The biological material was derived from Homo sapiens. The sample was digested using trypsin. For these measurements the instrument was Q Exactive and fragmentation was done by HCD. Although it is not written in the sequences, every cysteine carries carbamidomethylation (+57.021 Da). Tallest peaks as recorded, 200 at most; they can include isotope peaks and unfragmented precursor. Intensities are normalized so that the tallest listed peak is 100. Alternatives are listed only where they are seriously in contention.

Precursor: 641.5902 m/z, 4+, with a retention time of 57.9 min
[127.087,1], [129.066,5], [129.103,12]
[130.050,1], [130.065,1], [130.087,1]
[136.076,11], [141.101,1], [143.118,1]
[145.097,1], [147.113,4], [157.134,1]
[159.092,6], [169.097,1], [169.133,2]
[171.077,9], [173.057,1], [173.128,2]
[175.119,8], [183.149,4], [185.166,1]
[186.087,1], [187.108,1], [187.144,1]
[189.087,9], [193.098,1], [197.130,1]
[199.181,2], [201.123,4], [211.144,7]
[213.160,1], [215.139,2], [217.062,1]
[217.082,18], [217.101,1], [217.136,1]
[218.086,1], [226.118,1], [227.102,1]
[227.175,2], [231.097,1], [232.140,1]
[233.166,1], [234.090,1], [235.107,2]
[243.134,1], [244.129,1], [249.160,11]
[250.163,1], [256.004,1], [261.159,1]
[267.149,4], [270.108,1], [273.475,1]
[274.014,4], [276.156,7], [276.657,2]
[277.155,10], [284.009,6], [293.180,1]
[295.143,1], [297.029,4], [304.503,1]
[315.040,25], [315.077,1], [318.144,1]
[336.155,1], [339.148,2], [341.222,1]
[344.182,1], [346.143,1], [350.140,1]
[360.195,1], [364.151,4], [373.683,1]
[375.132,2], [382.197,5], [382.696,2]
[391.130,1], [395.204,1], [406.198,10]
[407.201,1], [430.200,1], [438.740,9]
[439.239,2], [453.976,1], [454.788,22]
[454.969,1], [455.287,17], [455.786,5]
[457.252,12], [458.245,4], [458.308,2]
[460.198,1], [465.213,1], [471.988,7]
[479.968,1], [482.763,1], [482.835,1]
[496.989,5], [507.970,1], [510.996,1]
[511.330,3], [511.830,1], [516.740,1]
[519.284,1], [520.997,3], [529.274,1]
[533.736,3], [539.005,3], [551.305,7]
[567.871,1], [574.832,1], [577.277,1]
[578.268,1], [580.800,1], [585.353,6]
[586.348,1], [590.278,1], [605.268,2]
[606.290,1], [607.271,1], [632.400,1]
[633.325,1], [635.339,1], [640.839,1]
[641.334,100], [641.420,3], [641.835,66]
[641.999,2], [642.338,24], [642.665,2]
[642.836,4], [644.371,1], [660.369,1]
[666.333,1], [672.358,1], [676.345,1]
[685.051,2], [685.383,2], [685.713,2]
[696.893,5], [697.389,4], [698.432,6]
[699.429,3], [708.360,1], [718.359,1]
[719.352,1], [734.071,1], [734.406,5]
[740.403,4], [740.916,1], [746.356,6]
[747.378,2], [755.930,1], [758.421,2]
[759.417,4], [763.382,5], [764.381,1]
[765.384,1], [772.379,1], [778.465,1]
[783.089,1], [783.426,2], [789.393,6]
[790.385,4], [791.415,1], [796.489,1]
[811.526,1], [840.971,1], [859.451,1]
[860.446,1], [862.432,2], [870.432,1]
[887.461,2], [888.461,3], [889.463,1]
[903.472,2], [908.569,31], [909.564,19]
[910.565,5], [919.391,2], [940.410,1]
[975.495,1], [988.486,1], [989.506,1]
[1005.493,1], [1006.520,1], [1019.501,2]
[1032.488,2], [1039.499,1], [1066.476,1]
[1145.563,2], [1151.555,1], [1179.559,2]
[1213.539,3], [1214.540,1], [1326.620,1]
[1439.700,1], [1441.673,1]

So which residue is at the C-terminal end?
That is arginine (R).

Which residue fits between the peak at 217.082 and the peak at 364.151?
They sit 147.069 apart, and that matches phenylalanine (F) (residue mass 147.068).

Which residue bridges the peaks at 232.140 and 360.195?
The step is 128.055; glutamine (Q) has residue mass 128.059 and matches it.

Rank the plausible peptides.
{"TN(deam)FFGTRDVCTELLPLIKPQGR": "highly likely, 95%"}

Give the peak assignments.
y1 175.119
y2 232.140
y3 360.195
y4 457.252
y5 585.353
y5++ 293.180
y6 698.432
y8 908.569
y8++ 454.788
y9++ 511.330
y9+++ 341.222
y10++ 567.871
y18+++ 685.051
y19+++ 734.071
y20+++ 783.089
b2 217.082
b3 364.151
b8 940.410
y4-H2O 439.239
b3-H2O 346.143
a2 189.087
a3 336.155
int. TEL 344.182
int. DVC 375.132
int. CTE 391.130
b2 M+1 218.086
y8++ M+1 455.287
y8++ M+2 455.786
y9++ M+1 511.830
y18+++ M+1 685.383
y18+++ M+2 685.713
y20+++ M+1 783.426
y8 M+1 909.564
y8 M+2 910.565

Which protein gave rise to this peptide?
Carbonyl reductase [NADPH] 1 (CBR1, P16152), residues 113 to 134.

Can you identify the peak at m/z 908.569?
Identity of m/z 908.569: y8 - the last 8 residues (PLIKPQGR), charge 1+.

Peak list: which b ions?
b2, b3 and b8.

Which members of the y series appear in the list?
y1, y2, y3, y4, y5, y6, y8, y9, y10, y18, y19 and y20.